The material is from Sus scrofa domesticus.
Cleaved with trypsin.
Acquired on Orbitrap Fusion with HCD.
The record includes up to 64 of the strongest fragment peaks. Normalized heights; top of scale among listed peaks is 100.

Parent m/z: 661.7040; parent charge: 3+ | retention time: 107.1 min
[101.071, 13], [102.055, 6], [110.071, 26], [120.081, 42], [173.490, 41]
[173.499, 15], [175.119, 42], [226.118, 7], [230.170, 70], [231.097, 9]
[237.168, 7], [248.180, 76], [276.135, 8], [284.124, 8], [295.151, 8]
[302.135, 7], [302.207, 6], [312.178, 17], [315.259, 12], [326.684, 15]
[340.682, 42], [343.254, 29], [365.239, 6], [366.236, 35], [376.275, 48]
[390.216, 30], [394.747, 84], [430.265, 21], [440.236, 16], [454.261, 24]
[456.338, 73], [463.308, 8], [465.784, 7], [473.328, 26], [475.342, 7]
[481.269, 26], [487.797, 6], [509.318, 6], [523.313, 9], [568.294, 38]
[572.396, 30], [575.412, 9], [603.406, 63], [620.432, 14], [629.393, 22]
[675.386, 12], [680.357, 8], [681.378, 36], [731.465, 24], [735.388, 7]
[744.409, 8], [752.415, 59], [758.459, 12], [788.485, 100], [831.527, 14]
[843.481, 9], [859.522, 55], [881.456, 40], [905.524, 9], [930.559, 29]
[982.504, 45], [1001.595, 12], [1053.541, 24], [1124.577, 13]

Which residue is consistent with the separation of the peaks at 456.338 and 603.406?
The spacing of 147.068 matches phenylalanine (F), whose residue mass is 147.068.

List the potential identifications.
[TMT6plex]-LLFQGAAATEAIQQHR (99%)

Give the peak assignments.
175.119 is y1 +R | 312.178 is y2 +H | 440.236 is y3 +Q | 568.294 is y4 +Q | 681.378 is y5 +I | 752.415 is y6 +A | 881.456 is y7 +E | 982.504 is y8 +T | 1053.541 is y9 +A | 1124.577 is y10 +A | 343.254 is b1 +[TMT6plex]-L | 456.338 is b2 +L | 603.406 is b3 +F | 731.465 is b4 +Q | 788.485 is b5 +G | 859.522 is b6 +A | 930.559 is b7 +A | 1001.595 is b8 +A | 295.151 is y2-NH3 | 276.135 is y4-NH3(2+) | 735.388 is y6-NH3 | 315.259 is a1 | 575.412 is a3 | 831.527 is a6 | 231.097 is int TE | 284.124 is int ATE-H2O | 302.135 is int ATE | 101.071 is immonium Q | 102.055 is immonium E | 110.071 is immonium H | 120.081 is immonium F | 230.170 is cleaved tag
Probable co-eluting peptide: [TMT6plex]-SHPEVISVFGEPVK[TMT6plex] (3+, m/z 661.71): 376.275 is y1 | 454.261 is b2 | 475.342 is y2 | 572.396 is y3 | 680.357 is b4 | 758.459 is y5 | 905.524 is y6